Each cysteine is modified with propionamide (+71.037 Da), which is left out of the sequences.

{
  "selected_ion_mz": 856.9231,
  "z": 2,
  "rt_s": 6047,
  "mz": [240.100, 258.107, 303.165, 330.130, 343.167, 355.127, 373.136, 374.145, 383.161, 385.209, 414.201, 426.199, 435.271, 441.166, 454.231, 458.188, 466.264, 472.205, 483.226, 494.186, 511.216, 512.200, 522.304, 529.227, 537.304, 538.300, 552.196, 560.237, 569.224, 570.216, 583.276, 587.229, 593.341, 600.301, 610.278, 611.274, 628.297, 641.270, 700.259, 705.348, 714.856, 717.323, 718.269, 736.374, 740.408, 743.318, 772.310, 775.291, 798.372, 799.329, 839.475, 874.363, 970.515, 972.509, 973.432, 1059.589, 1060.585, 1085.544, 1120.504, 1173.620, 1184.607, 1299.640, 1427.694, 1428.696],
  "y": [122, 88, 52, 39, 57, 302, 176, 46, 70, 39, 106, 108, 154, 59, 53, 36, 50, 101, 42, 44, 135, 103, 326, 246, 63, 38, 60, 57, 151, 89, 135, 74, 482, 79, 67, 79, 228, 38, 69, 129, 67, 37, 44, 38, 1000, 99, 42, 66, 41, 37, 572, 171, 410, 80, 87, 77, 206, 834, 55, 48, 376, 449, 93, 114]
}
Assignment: GVEQDVDMVFASFIR - near certain
Modifications: none | Molecular formula: C76H117N19O24S | Monoisotopic mass: 1711.8240 Da | Mass error: +4.5 ppm | Share of listed intensity explained: 77% | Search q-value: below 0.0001 | Organism: Homo sapiens | Neutral mass: 1711.832 Da | Termini: one end was not made by the enzyme | Residues the ladder does not order: G1-E3, F13-R15
Explained peaks:
| m/z | ion |
|---|---|
| 240.100 | int(EQ-H2O) |
| 258.107 | int(EQ) |
| 330.130 | int(DVD) |
| 355.127 | int(EQD-H2O) |
| 373.136 | int(EQD) |
| 414.201 | b4 |
| 435.271 | y3 |
| 458.188 | int(QDVD) |
| 472.205 | int(VEQD) |
| 511.216 | b5-H2O |
| 512.200 | b5-NH3 |
| 522.304 | y4 |
| 529.227 | b5 |
| 593.341 | y5 |
| 600.301 | a6 |
| 610.278 | b6-H2O |
| 611.274 | b6-NH3 |
| 628.297 | b6 |
| 705.348 | y12-H2O^2 |
| 740.408 | y6 |
| 743.318 | b7 |
| 839.475 | y7 |
| 874.363 | b8 |
| 970.515 | y8 |
| 973.432 | b9 |
| 1085.544 | y9 |
| 1120.504 | b10 |
| 1184.607 | y10 |
| 1299.640 | y11 |
| 1427.694 | y12 |
| 1428.696 | y12 13C |

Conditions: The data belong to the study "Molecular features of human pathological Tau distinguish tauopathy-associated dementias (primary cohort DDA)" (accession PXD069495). Sample source (organism): Homo sapiens. Conditions of this sample: material: cerebral cortex; clinical group: chronic traumatic encephalopathy; extract: sarkosyl-insoluble fraction. Proteolysis: trypsin. The experiment used timsTOF Pro as its mass spectrometer.